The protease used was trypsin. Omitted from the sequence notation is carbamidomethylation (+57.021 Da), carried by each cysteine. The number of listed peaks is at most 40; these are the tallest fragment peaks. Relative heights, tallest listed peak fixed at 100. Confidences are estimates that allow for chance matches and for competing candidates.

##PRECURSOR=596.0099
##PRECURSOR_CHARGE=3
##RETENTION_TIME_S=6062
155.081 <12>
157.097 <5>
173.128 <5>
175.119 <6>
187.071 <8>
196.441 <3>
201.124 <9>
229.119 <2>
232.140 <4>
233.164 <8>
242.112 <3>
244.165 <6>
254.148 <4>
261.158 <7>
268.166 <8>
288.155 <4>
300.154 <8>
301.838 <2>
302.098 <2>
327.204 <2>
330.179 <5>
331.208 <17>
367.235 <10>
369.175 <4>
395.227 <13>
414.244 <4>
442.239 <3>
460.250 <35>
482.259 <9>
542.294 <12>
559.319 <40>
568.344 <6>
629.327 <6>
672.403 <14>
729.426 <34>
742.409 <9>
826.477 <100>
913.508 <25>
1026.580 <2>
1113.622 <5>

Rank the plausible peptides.
1. EGILFLSISPGLVEVGR (prob. 99%)

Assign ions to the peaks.
y(1) +R 175.119 | y(2) +G 232.140 | y(3) +V 331.208 | y(4) +E 460.250 | y(5) +V 559.319 | y(6) +L 672.403 | y(7) +G 729.426 | y(8) +P 826.477 | y(9) +S 913.508 | y(11) +SI 1113.622 | b(2) +EG 187.071 | b(3) +I 300.154 | y(4)-H2O 442.239 | b(4)-H2O 395.227 | b(5)-H2O 542.294 | b(7)-H2O 742.409 | int. PG 155.081 | int. VG 157.097 | int. LS-CO 173.128 | int. LS 201.124 | int. VE 229.119 | int. LF-CO 233.164 | int. SPG 242.112 | int. LF 261.158 | int. PGL 268.166 | int. SIS 288.155 | int. PGLV 367.235

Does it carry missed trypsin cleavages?
Missed sites: 0.

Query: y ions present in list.
y1, y2, y3, y4, y5, y6, y7, y8, y9 and y11.

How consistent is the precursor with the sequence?
Calculation gives m/z 596.0085, hence an error of +2.4 ppm.